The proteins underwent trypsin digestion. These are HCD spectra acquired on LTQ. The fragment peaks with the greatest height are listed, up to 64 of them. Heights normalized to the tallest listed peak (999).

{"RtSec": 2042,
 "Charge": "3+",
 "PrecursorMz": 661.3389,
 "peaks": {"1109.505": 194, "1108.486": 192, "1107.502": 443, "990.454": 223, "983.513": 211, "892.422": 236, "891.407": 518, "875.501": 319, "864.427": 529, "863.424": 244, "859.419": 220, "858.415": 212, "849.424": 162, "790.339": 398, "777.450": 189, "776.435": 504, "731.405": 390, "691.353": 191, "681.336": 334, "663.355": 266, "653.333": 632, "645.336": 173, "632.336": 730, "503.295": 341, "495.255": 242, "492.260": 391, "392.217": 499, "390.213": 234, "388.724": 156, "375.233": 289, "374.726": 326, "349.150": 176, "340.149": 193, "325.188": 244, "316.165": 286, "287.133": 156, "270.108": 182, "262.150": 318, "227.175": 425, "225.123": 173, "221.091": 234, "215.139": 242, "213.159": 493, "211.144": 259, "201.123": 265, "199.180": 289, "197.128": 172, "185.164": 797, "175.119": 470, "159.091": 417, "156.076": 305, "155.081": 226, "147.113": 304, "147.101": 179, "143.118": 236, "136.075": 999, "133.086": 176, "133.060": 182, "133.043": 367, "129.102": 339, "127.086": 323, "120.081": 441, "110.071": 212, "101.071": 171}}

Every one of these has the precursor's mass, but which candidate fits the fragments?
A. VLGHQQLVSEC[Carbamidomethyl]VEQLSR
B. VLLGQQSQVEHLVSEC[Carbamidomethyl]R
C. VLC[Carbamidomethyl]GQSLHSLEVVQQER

VLGHQQLVSEC[Carbamidomethyl]VEQLSR, option A.

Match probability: 90%
Labelled peaks:
185.16,a2
632.34,y5
776.44,b7
213.16,b2
175.12,y1
1107.50,y9
731.41,y6
133.04,imm. C(cam)
503.30,y4
875.50,b8
262.15,y2
375.23,y3
663.36,b6
110.07,imm. H
645.34,b6-H2O
101.07,imm. Q
388.72,b7 2+